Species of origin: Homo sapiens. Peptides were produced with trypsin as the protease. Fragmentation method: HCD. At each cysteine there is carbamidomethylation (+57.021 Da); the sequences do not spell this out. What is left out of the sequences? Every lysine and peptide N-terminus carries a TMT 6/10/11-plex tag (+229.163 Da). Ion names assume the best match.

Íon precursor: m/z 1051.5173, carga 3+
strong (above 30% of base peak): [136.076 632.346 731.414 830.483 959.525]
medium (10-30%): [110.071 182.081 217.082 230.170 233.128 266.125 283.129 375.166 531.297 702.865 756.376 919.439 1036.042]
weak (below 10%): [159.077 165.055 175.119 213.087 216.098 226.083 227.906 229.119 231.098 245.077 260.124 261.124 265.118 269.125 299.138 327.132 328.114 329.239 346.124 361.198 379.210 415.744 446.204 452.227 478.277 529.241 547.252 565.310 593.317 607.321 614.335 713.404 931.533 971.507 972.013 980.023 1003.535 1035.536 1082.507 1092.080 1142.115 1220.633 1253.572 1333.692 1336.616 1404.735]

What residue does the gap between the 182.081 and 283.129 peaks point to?
For a gap of 101.048, the match is threonine (T), with residue mass 101.048.

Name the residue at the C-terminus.
That is tyrosine (Y).

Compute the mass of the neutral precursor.
Neutral mass: 3151.530 Da; formula: (m/z − 1.00728) × 3.

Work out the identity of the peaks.
mz,ion
182.081,y1+
283.129,y2+
329.239,b1+
531.297,b3+
632.346,b4+
731.414,b5+
830.483,b6+
959.525,b7+
1333.692,b10+
971.507,b16++
1035.536,b17++
1092.080,b18++
265.118,y2-H2O+
614.335,b4-H2O+
713.404,b5-H2O+
931.533,a7+
213.087,ET-H2O internal
216.098,NT internal
217.082,DT internal
229.119,VE internal
231.098,ET internal
233.128,PY-CO internal
245.077,DE internal
261.124,PY internal
266.125,HQ internal
328.114,TDE-H2O internal
346.124,TDE internal
375.166,PYN internal
379.210,HQL internal
446.204,PYNA internal
452.227,SVHQ internal
478.277,VHQL internal
547.252,PYNAT internal
110.071,H immonium
136.076,Y immonium
230.170,cleaved tag
972.013,b16++ 13C

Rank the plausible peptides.
VSDTVVEPYNATLSVHQLVENTDETY
Conf.: very strong, 99%

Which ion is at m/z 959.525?
The ion observed at m/z 959.525 is b7+. It represents the first 7 residues (VSDTVVE), charge 1+.

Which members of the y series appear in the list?
y1 and y2.

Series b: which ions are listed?
b1, b3, b4, b5, b6, b7, b10, b16, b17 and b18.

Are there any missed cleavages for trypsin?
Zero missed sites.